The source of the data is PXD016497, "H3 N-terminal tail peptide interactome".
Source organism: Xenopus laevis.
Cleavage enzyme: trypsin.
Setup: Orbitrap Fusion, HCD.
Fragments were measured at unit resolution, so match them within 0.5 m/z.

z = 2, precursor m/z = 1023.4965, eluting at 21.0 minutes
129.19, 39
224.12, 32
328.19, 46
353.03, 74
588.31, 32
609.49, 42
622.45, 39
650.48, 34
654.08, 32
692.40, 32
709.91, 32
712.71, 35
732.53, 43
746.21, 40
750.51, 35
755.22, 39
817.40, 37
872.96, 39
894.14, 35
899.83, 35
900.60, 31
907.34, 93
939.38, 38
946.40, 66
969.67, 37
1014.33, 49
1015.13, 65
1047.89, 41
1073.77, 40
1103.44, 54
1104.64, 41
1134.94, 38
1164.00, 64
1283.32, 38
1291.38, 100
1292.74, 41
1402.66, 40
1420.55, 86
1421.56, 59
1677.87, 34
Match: QLQQQESTSAQAENLQSR
Match confidence: 0.90
Close rivals: none found
Formula: C81H136N28O34 | Theoretical neutral mass: 2044.9774 Da | Mass error: +0.5 ppm | Matched intensity: 29% | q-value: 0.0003 | Observed mass: 2044.978 Da
Annotation: 1291.38 is y12, 1420.55 is y13, 353.03 is b3-NH3, 1421.56 is y13 iso1, 1103.44 is y10, 1014.33 is p-H2O^2+, 746.21 is y6, 755.22 is b6, 817.40 is y7